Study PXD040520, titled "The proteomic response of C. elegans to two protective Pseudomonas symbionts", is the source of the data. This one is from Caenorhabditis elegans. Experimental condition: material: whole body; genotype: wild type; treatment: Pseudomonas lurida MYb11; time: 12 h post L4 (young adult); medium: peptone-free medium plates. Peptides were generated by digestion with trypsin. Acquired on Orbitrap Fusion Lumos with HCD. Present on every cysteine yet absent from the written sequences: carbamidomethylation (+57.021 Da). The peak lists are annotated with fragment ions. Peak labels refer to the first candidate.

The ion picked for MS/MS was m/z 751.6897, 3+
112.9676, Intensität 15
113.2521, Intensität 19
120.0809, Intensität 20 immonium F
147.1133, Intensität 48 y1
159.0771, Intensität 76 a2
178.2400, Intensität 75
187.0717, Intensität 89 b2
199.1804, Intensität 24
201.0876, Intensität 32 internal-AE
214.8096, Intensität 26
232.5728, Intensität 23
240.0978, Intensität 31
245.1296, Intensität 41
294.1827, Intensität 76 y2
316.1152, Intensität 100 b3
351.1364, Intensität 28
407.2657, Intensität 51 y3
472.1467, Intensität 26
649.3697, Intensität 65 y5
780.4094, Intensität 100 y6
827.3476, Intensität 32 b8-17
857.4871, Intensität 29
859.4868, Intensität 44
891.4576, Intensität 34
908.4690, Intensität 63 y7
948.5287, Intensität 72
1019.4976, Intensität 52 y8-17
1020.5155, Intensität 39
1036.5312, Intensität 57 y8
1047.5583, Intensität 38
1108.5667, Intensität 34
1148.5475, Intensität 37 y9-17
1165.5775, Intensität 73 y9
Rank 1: DAELNTAEMLEQQMNQLFK
Certainty: high, 99%
Molecular formula: C95H153N25O34S2
Precursor error: +0.9 ppm
Intensity explained: 62%
Bonds covered: 10 of 18
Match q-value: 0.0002
Protein's organism: Caenorhabditis elegans
Order taken from the database: D1-A2, L4-L10, N15-Q16